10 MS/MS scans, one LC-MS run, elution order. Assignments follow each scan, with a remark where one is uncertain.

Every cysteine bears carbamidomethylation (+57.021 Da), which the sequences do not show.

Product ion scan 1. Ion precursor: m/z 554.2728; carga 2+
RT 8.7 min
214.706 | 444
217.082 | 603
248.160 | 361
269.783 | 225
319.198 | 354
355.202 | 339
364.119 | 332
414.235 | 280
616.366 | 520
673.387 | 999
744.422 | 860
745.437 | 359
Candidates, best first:
- TDM[Oxidation]AGPK[Lactyl]ATK - 0.90
Matched peaks:
214.706 | 444 ?
217.082 | 603 b2
248.160 | 361 y2
269.783 | 225 ?
319.198 | 354 y3
355.202 | 339 ?
364.119 | 332 b3
414.235 | 280 ?
616.366 | 520 y5
673.387 | 999 y6
744.422 | 860 y7
745.437 | 359 ?

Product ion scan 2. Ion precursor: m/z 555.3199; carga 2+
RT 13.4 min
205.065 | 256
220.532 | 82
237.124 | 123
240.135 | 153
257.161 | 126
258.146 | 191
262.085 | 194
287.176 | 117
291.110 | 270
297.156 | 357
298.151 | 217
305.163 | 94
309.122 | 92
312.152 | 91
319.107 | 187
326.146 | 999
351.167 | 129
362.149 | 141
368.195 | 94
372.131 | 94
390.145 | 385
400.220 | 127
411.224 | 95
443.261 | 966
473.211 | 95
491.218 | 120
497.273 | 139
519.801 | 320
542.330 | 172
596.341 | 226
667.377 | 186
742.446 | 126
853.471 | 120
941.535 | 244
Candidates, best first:
- APAQK[Lactyl]VPAQK - 0.90
Matched peaks:
205.065 | 256 ?
220.532 | 82 ?
237.124 | 123 ?
240.135 | 153 b3
257.161 | 126 y2-H2O
258.146 | 191 y2-NH3
262.085 | 194 ?
287.176 | 117 ?
291.110 | 270 ?
297.156 | 357 int. PAQ
298.151 | 217 ?
305.163 | 94 ?
309.122 | 92 ?
312.152 | 91 ?
319.107 | 187 ?
326.146 | 999 ?
351.167 | 129 b4-NH3
362.149 | 141 ?
368.195 | 94 b4
372.131 | 94 ?
390.145 | 385 ?
400.220 | 127 int. AQK[Lactyl]
411.224 | 95 ?
443.261 | 966 y4
473.211 | 95 ?
491.218 | 120 ?
497.273 | 139 int. PAQK[Lactyl]
519.801 | 320 y9^2+
542.330 | 172 y5
596.341 | 226 int. PAQK[Lactyl]V
667.377 | 186 b6
742.446 | 126 y6
853.471 | 120 y7-NH3
941.535 | 244 y8

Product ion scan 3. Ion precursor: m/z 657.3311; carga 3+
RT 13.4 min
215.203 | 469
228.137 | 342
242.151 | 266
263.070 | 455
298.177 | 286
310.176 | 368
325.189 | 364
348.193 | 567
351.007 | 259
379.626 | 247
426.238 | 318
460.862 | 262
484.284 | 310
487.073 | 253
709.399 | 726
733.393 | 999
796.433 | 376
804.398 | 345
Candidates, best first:
- TPVQYSQQQNSPQK[Lactyl]HK - 0.35
Matched peaks:
215.203 | 469 ?
228.137 | 342 ?
242.151 | 266 ?
263.070 | 455 ?
298.177 | 286 b3
310.176 | 368 ?
325.189 | 364 int. PVQ
348.193 | 567 ?
351.007 | 259 ?
379.626 | 247 ?
426.238 | 318 b4
460.862 | 262 ?
484.284 | 310 y3
487.073 | 253 ?
709.399 | 726 y5
733.393 | 999 ?
796.433 | 376 y6
804.398 | 345 b7

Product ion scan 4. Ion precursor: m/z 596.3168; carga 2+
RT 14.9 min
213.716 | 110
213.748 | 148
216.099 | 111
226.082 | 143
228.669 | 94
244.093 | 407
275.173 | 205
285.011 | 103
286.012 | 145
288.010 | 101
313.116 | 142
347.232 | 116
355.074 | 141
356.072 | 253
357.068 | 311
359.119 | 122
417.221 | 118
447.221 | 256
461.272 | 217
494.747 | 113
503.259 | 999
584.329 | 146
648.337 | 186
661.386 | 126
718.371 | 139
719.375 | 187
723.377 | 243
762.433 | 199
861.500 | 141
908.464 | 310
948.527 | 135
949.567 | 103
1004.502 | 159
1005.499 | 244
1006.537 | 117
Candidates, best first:
- NESVTTVNK[Lactyl]K - 0.85
Matched peaks:
213.716 | 110 ?
213.748 | 148 ?
216.099 | 111 a2
226.082 | 143 b2-H2O
228.669 | 94 ?
244.093 | 407 b2
275.173 | 205 ?
285.011 | 103 ?
286.012 | 145 ?
288.010 | 101 ?
313.116 | 142 b3-H2O
347.232 | 116 y2
355.074 | 141 ?
356.072 | 253 ?
357.068 | 311 ?
359.119 | 122 ?
417.221 | 118 ?
447.221 | 256 ?
461.272 | 217 y3
494.747 | 113 ?
503.259 | 999 ?
584.329 | 146 ?
648.337 | 186 ?
661.386 | 126 y5
718.371 | 139 ?
719.375 | 187 ?
723.377 | 243 ?
762.433 | 199 y6
861.500 | 141 y7
908.464 | 310 ?
948.527 | 135 y8
949.567 | 103 ?
1004.502 | 159 ?
1005.499 | 244 ?
1006.537 | 117 ?

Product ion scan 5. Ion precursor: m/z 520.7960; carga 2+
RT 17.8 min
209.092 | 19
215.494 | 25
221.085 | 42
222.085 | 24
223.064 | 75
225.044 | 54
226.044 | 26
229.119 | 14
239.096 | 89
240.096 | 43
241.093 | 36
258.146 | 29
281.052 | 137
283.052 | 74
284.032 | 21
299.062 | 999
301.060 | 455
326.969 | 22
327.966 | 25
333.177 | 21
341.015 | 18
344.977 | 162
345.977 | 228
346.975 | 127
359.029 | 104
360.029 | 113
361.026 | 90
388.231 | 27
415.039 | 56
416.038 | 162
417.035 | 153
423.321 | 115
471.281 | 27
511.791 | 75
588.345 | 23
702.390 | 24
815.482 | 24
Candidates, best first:
- QPINK[Lactyl]GGVR - 0.40
Matched peaks:
209.092 | 19 b2-NH3
215.494 | 25 ?
221.085 | 42 ?
222.085 | 24 ?
223.064 | 75 ?
225.044 | 54 ?
226.044 | 26 ?
229.119 | 14 ?
239.096 | 89 ?
240.096 | 43 ?
241.093 | 36 ?
258.146 | 29 ?
281.052 | 137 ?
283.052 | 74 ?
284.032 | 21 ?
299.062 | 999 ?
301.060 | 455 ?
326.969 | 22 ?
327.966 | 25 ?
333.177 | 21 ?
341.015 | 18 ?
344.977 | 162 ?
345.977 | 228 ?
346.975 | 127 ?
359.029 | 104 ?
360.029 | 113 ?
361.026 | 90 ?
388.231 | 27 y4
415.039 | 56 ?
416.038 | 162 ?
417.035 | 153 ?
423.321 | 115 ?
471.281 | 27 ?
511.791 | 75 parent-H2O^2+
588.345 | 23 y5
702.390 | 24 y6
815.482 | 24 y7

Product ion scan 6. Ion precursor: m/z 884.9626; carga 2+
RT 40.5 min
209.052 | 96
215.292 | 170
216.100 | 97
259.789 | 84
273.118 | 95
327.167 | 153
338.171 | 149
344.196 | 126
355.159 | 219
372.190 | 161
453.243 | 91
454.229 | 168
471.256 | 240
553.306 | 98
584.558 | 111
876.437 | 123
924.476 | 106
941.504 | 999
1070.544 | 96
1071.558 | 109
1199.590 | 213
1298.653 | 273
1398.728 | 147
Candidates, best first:
- QSGVVVEEPPPSK[Lactyl]TSR - 0.40
Matched peaks:
209.052 | 96 ?
215.292 | 170 ?
216.100 | 97 b2
259.789 | 84 ?
273.118 | 95 b3
327.167 | 153 ?
338.171 | 149 ?
344.196 | 126 ?
355.159 | 219 b4-NH3
372.190 | 161 b4
453.243 | 91 b5-H2O
454.229 | 168 b5-NH3
471.256 | 240 b5
553.306 | 98 b6-NH3
584.558 | 111 ?
876.437 | 123 parent-NH3^2+
924.476 | 106 y8-NH3
941.504 | 999 y8
1070.544 | 96 y9
1071.558 | 109 ?
1199.590 | 213 y10
1298.653 | 273 y11
1398.728 | 147 ?

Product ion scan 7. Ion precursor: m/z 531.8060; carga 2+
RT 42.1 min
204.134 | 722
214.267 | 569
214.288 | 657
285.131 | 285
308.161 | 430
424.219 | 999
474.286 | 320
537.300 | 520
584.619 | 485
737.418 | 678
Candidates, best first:
- NPIK[Lactyl]IGYGK isolated at M+1 - 0.90
Matched peaks:
204.134 | 722 y2
214.267 | 569 ?
214.288 | 657 ?
285.131 | 285 ?
308.161 | 430 b3-NH3
424.219 | 999 y4
474.286 | 320 y8^2+
537.300 | 520 y5
584.619 | 485 ?
737.418 | 678 y6

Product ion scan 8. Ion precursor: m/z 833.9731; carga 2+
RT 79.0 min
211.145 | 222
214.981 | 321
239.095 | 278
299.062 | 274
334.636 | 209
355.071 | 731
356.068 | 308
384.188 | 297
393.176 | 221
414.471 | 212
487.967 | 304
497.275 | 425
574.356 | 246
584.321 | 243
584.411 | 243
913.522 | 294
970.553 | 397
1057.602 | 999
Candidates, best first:
- LPTGQISGPEIK[Lactyl]GGLK - 0.35
Matched peaks:
211.145 | 222 b2
214.981 | 321 ?
239.095 | 278 ?
299.062 | 274 ?
334.636 | 209 ?
355.071 | 731 ?
356.068 | 308 ?
384.188 | 297 int. PTGQ
393.176 | 221 ?
414.471 | 212 ?
487.967 | 304 ?
497.275 | 425 b5
574.356 | 246 y5
584.321 | 243 ?
584.411 | 243 ?
913.522 | 294 y8
970.553 | 397 y9
1057.602 | 999 y10

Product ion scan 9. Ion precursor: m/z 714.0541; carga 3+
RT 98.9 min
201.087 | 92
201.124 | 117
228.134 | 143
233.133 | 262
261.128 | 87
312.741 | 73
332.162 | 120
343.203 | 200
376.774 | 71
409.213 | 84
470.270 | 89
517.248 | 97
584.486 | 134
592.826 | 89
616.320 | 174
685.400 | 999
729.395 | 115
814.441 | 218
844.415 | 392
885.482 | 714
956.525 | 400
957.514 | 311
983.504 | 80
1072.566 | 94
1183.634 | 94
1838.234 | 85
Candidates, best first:
- M[Oxidation]IAGQVLDINLAAEPK[Lactyl]VNR - 0.90
Matched peaks:
201.087 | 92 int. AE
201.124 | 117 ?
228.134 | 143 int. QV
233.133 | 262 a2
261.128 | 87 b2
312.741 | 73 ?
332.162 | 120 b3
343.203 | 200 y5^2+
376.774 | 71 ?
409.213 | 84 ?
470.270 | 89 ?
517.248 | 97 b5
584.486 | 134 ?
592.826 | 89 ?
616.320 | 174 b6
685.400 | 999 y5
729.395 | 115 b7
814.441 | 218 y6
844.415 | 392 b8
885.482 | 714 y7
956.525 | 400 y8
957.514 | 311 b9
983.504 | 80 b18^2+
1072.566 | 94 ?
1183.634 | 94 y10
1838.234 | 85 ?

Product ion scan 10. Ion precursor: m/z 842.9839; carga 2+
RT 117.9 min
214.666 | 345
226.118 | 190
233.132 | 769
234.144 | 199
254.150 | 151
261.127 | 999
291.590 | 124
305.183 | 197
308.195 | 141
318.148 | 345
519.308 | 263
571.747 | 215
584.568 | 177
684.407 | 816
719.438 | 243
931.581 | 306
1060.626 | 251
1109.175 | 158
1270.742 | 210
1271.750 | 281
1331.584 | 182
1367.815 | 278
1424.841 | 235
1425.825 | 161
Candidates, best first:
- M[Oxidation]LGPPLEVLK[Lactyl]TLASK - 0.90
Matched peaks:
214.666 | 345 ?
226.118 | 190 ?
233.132 | 769 a2
234.144 | 199 y2
254.150 | 151 b3-CH4SO
261.127 | 999 b2
291.590 | 124 ?
305.183 | 197 y3
308.195 | 141 int. PPL
318.148 | 345 b3
519.308 | 263 y5
571.747 | 215 ?
584.568 | 177 ?
684.407 | 816 y12^2+
719.438 | 243 y6
931.581 | 306 y8
1060.626 | 251 y9
1109.175 | 158 ?
1270.742 | 210 y11
1271.750 | 281 y11 M+1
1331.584 | 182 ?
1367.815 | 278 y12
1424.841 | 235 y13
1425.825 | 161 ?

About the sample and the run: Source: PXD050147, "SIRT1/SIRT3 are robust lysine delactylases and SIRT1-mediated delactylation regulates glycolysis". Material from Homo sapiens was analysed. Sample conditions: strain: HepG2; material: cells; health: hepatoblastoma; genotype: wild type; extract: lysine lactylation peptide enrichment (pan anti-Kla). Digestion was done with trypsin. Instrument: Q Exactive HF, HCD.